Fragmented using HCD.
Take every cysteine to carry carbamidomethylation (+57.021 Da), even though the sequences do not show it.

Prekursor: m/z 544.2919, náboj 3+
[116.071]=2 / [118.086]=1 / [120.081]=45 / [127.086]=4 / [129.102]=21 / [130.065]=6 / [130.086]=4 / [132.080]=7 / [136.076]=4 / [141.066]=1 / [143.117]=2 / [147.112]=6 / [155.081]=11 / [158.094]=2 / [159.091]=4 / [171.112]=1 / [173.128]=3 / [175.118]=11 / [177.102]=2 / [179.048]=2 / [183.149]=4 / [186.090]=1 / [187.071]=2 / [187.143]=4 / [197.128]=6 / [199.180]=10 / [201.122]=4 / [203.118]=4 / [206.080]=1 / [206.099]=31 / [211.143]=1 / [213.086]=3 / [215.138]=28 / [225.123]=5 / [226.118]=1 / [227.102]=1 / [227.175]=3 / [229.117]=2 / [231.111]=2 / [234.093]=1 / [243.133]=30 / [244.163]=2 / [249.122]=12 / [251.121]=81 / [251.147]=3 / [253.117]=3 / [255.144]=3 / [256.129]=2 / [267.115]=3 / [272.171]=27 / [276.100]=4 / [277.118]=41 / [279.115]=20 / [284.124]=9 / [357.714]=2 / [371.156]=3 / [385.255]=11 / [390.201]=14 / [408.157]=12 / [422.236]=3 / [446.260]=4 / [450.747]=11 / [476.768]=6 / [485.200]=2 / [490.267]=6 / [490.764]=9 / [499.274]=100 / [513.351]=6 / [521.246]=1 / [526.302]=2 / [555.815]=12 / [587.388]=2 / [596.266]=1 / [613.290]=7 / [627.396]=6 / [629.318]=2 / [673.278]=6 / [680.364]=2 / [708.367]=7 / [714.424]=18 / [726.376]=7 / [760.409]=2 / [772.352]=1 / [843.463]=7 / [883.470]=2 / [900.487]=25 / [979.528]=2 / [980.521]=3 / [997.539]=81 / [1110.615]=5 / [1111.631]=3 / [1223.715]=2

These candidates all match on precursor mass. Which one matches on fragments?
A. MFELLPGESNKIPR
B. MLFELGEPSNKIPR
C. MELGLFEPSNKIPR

Select A (MFELLPGESNKIPR). b and y ions with a match: 19 for A, 13 for B and 8 for C.

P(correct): 99%
Interpreted peaks: 120.08 immonium F | 127.09 int PG-CO | 155.08 int PG | 158.09 y1-NH3 | 175.12 y1 | 183.15 int LP-CO | 187.07 int GE | 199.18 int LL-CO | 211.14 int LP | 215.14 int EL-CO | 225.12 int EL-H2O | 227.18 int LL | 243.13 int EL | 249.12 int FE-CO | 251.12 a2 | 255.14 y2-NH3 | 272.17 y2 | 277.12 int FE | 279.12 b2 | 284.12 int PGE | 357.71 y6²⁺ | 371.16 int PGES | 385.26 y3 | 390.20 int FEL | 408.16 b3 | 422.24 y7²⁺ | 450.75 y8²⁺ | 485.20 int PGESN | 490.27 y9-H2O²⁺ | 490.76 y9-NH3²⁺ | 499.27 y9²⁺ | 513.35 y4 | 521.25 b4 | 555.82 y10²⁺ | 613.29 int PGESNK | 627.40 y5 | 714.42 y6 | 843.46 y7 | 900.49 y8 | 979.53 y9-H2O | 980.52 y9-NH3 | 997.54 y9 | 1110.62 y10 | 1223.72 y11